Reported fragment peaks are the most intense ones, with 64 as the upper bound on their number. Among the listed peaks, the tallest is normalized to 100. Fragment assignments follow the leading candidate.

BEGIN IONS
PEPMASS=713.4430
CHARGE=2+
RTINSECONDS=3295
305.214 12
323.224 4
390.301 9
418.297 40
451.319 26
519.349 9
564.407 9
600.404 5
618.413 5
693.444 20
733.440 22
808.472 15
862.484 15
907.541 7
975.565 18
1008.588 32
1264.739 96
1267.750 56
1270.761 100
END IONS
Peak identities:
451.319,y1
564.407,y2
693.444,y3
808.472,y4
907.541,y5
1008.588,y6
418.297,b1
519.349,b2
618.413,b3
733.440,b4
862.484,b5
975.565,b6
600.404,b3-H2O
390.301,a1
305.214,cleaved tag
Sequence: [TMTpro]-ITVDELK[TMTpro] [0.95]
Modified residues: a TMTpro tag on the N-terminus and a TMTpro tag on K7
Calculated mass: 1424.8736 Da
Error: -1.5 ppm
Share of listed intensity explained: 49%
Cleavages seen: 6 of 6
Stretches of unproven order: none

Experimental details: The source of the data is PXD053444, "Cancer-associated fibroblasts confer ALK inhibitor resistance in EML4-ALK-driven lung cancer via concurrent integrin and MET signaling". The sample material stems from Homo sapiens. Sample conditions: run type: fraction series; extract: whole proteome (no phospho-enrichment); tmt channels: vehicle (DMSO) or ALK inhibitor (AL1), monoculture or coculture with fibroblasts, 4 replicates each; fraction: 15. Proteolytic enzyme: trypsin. Spectra from Q Exactive.